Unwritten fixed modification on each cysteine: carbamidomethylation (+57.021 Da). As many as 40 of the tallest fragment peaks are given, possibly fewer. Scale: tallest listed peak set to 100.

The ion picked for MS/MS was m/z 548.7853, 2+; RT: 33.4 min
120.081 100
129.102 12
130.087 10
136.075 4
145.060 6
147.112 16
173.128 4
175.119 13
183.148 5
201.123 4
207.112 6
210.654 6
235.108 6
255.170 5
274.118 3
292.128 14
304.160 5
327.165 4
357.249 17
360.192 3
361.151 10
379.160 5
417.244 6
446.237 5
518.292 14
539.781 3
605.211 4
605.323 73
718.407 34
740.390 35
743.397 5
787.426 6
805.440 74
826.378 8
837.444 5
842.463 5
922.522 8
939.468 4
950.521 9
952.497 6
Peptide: SGFSLSTIER - confident
PTMs: none | Precursor mass error: +0.0 ppm | Explained intensity: 70% | Bond coverage: 8 of 9 | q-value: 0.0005 | Neutral mass: 1095.556 Da
Fragment matches:
m/z 120.08: immonium F
m/z 145.06: b_2
m/z 173.13: int. SL-CO
m/z 175.12: y_1
m/z 201.12: int. SL
m/z 207.11: int. FS-CO
m/z 235.11: int. FS
m/z 274.12: b_3-H2O
m/z 292.13: b_3
m/z 304.16: y_2
m/z 361.15: b_4-H2O
m/z 379.16: b_4
m/z 417.24: y_3
m/z 518.29: y_4
m/z 539.78: p-H2O(2+)
m/z 605.32: y_5
m/z 718.41: y_6
m/z 787.43: y_7-H2O
m/z 805.44: y_7
m/z 952.50: y_8

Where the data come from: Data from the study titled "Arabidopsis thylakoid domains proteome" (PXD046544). Source species: Arabidopsis thaliana. Sample conditions: strain: Col-0; genotype: wild type; material: thylakoid grana fraction. enzyme=trypsin. Fragmentation was carried out by HCD, with Q Exactive as the instrument.